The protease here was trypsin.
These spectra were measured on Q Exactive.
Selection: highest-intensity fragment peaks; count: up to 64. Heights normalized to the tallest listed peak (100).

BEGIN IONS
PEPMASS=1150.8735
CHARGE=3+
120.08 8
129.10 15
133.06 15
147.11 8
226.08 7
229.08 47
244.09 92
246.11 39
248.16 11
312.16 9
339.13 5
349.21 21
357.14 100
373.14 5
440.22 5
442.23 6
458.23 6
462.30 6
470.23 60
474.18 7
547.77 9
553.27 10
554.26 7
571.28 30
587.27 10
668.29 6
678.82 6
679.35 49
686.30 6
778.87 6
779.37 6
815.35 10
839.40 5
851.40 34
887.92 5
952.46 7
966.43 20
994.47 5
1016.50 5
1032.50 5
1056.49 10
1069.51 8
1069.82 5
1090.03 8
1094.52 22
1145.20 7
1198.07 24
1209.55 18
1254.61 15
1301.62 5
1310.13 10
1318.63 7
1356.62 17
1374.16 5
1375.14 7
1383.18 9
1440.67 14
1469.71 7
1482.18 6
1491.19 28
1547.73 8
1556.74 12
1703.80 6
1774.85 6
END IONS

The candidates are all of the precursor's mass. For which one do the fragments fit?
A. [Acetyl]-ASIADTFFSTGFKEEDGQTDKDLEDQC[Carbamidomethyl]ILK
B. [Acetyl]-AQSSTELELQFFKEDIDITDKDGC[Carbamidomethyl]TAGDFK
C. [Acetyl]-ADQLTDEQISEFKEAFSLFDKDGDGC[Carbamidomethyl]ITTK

Candidate C, [Acetyl]-ADQLTDEQISEFKEAFSLFDKDGDGC[Carbamidomethyl]ITTK. Matched b and y fragment ions: 1 for A, 1 for B and 33 for C.

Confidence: confident, 99%
Interpreted peaks: 120.08: immonium F; 129.10: y1-18; 147.11: y1; 229.08: b2; 244.09: int. DQ; 248.16: y2; 339.13: b3-18; 349.21: y3; 357.14: b3; 373.14: int. DEQ; 442.23: a4; 458.23: int. DQLT; 462.30: y4; 470.23: b4; 474.18: int. TDEQ; 547.77: y10^2; 553.27: b5-18; 571.28: b5; 668.29: b6-18; 678.82: y12^2; 679.35: y6; 686.30: b6; 778.87: y14^2; 779.37: y14^2 isotope; 815.35: b7; 851.40: y8; 887.92: y16^2; 966.43: y9; 1016.50: y18^2; 1056.49: b9; 1090.03: y19^2; 1094.52: y10; 1145.20: precursor-17^3; 1198.07: y21^2; 1209.55: y11; 1254.61: y22^2; 1310.13: y23-17^2; 1318.63: y23^2; 1356.62: y12; 1374.16: y24-18^2; 1440.67: y25^2; 1469.71: y13; 1482.18: y26-18^2; 1491.19: y26^2; 1547.73: b13; 1556.74: y14; 1703.80: y15; 1774.85: y16